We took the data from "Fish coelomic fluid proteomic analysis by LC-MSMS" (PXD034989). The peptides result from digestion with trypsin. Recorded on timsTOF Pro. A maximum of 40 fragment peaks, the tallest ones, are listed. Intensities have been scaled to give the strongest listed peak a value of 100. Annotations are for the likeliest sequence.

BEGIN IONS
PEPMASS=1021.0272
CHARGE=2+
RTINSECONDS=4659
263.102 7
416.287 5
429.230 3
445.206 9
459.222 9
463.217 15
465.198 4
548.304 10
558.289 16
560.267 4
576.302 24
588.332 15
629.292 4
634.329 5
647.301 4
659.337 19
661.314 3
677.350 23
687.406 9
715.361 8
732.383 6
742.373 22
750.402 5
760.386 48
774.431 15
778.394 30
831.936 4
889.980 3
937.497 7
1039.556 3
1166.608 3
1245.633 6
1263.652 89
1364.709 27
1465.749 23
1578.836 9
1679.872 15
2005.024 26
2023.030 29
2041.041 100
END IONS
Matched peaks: 263.102 -> b2+, 416.287 -> y4+, 445.206 -> b4-H2O+, 463.217 -> b4+, 548.304 -> a5+, 558.289 -> b5-H2O+, 576.302 -> b5+, 588.332 -> y6+, 659.337 -> b6-H2O+, 677.350 -> b6+, 687.406 -> y7+, 750.402 -> a7+, 760.386 -> b7-H2O+, 774.431 -> y8+, 778.394 -> b7+, 831.936 -> y16-NH3++, 889.980 -> y17++, 937.497 -> y9+, 1166.608 -> y11+, 1245.633 -> y12-H2O+, 1263.652 -> y12+, 1364.709 -> y13+, 1465.749 -> y14+, 1578.836 -> y15+, 1679.872 -> y16+, 2041.041 -> p+
Peptide call: FDVTLTTPQTYSVGDVGLK
Chance of being right: 0.99
Chemical formula: C92H145N21O31
Calculated monoisotopic mass: 2040.0415 Da
Error: -0.8 ppm
Share of listed intensity explained: 81%
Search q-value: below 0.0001
Protein: Alpha-2-macroglobulin-like protein 1 (LOC113048797, A0A6P6K2M8)
Order taken from the database: F1-D2, Q9-T10, G14-D15, V16-K19